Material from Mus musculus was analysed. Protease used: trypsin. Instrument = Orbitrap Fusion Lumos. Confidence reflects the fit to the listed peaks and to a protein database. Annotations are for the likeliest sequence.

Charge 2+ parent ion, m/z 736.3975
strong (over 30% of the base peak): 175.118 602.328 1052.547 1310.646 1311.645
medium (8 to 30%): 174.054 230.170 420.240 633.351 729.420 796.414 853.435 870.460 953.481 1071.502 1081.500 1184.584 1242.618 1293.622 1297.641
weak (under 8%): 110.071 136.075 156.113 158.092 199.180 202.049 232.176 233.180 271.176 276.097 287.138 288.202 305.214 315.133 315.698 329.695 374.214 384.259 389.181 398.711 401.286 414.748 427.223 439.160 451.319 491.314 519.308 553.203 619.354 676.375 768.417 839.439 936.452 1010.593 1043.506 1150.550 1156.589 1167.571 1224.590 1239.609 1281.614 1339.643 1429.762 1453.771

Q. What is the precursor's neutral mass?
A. That works out to 1470.780 Da: (m/z − 1.00728) × 2.

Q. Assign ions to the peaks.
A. 175.118: y(1) +R, 288.202: y(2) +I, 401.286: y(3) +L, 619.354: y(4) +W[Dioxidation], 676.375: y(5) +G, 839.439: y(6) +Y, 953.481: y(7) +N, 1052.547: y(8) +V, 420.240: b(1) +[TMTpro]-D, 519.308: b(2) +V, 633.351: b(3) +N, 796.414: b(4) +Y, 853.435: b(5) +G, 1071.502: b(6) +W[Dioxidation], 1184.584: b(7) +L, 158.092: y(1)-NH3, 271.176: y(2)-NH3, 384.259: y(3)-NH3, 602.328: y(4)-NH3, 936.452: y(7)-NH3, 1167.571: b(7)-NH3, 491.314: a(2), 768.417: a(4), 1043.506: a(6), 1156.589: a(7), 276.097: internal-GW[Dioxidation], 389.181: internal-GW[Dioxidation]L, 439.160: internal-YGW[Dioxidation], 553.203: internal-NYGW[Dioxidation], 136.075: imm. Y, 305.214: whole tag

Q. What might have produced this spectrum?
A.
1. [TMTpro]-DVNYGW[Dioxidation]LIR - 0.90

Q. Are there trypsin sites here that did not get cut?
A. None present.

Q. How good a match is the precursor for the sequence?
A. Error +0.9 ppm vs. calculated m/z 736.3969.

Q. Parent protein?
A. Cytochrome b (Mt-Cyb, P00158), residues 72 to 80; the same sequence is also encoded elsewhere (other genes: 20).

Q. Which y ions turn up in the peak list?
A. y1, y2, y3, y4, y5, y6, y7 and y8.